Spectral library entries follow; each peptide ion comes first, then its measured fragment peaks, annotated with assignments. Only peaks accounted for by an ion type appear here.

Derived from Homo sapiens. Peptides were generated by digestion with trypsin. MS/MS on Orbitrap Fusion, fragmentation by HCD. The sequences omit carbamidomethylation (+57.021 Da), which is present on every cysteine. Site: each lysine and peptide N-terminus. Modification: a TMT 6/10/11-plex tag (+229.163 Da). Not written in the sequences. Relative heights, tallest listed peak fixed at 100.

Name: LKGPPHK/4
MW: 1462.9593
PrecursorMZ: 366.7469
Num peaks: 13
110.071 10 immonium H
230.170 23 cleaved tag
235.118 1 PH internal
257.170 1 y2^2+
315.260 2 a1
343.255 3 b1
350.759 12 b2^2+
376.275 35 y1
379.270 100 b3^2+
415.285 1 KG internal
427.796 2 b4^2+
513.334 17 y2
610.387 9 y3
Probability correct: 99%

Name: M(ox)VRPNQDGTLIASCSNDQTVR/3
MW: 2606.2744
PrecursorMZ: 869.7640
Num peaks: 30
175.119 6 y1
230.170 2 cleaved tag
274.187 1 y2
375.235 2 y3
503.295 13 y4
543.782 8 b7^2+
615.349 1 b3-NH3
622.818 5 b9^2+
679.360 8 b10^2+
732.365 2 y6
735.901 6 b11^2+
771.420 4 b12^2+
814.935 1 b13^2+
819.397 5 y7
848.433 100 precursor-CH4SO^3+
863.764 2 precursor-H2O^3+
864.094 4 precursor-NH3^3+
979.425 6 y8
1022.556 1 b7-CH4SO
1053.002 2 b17^2+
1066.456 15 y9
1116.043 4 y20^2+
1120.476 1 y10-NH3
1137.495 23 y10
1180.631 2 b9-CH4SO
1250.578 8 y11
1293.712 2 b10-CH4SO
1357.702 2 b10
1363.663 3 y12
1521.733 10 y14
Probability correct: 99%

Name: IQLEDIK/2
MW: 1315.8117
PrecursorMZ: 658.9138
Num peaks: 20
101.071 7 immonium Q
230.170 100 cleaved tag
315.259 27 a1
343.254 46 b1
376.276 80 y1
471.313 32 b2
489.360 83 y2
584.398 16 b3
586.378 22 y3-H2O
604.388 19 y3
649.914 8 precursor-H2O^2+
650.405 14 precursor-NH3^2+
713.441 16 b4
733.434 18 y4
828.468 72 b5
846.520 26 y5
941.552 19 b6
956.569 8 y6-H2O
957.551 13 y6-NH3
974.574 39 y6
Probability correct: 99%

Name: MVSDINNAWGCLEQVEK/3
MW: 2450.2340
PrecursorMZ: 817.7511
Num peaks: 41
133.043 10 immonium C(cam)
159.092 52 immonium W
218.059 10 GC internal
229.093 7 NN internal
230.170 22 cleaved tag
243.134 6 LE internal
246.127 7 CL-CO internal
274.122 5 CL internal
331.144 5 GCL internal
357.719 5 y4-H2O^2+
361.210 7 b1
371.194 5 LEQ internal
376.276 48 y1
403.164 5 CLE internal
404.139 7 WGC internal
460.187 4 GCLE internal
460.280 11 b2
487.308 7 y2-H2O
505.318 96 y2
547.309 6 b3
604.387 58 y3
662.339 61 b4
714.439 5 y4-H2O
715.419 14 y4-NH3
732.446 47 y4
775.423 40 b5
843.482 11 y5-H2O
861.488 57 y5
889.465 40 b6
974.575 23 y6
1003.509 42 b7
1046.554 12 a8
1057.522 9 b8-NH3
1074.546 100 b8
1134.603 14 y7
1191.624 49 y8
1232.630 7 a9
1260.626 17 b9
1317.644 13 b10
1377.703 14 y9
1477.667 6 b11
Probability correct: 99%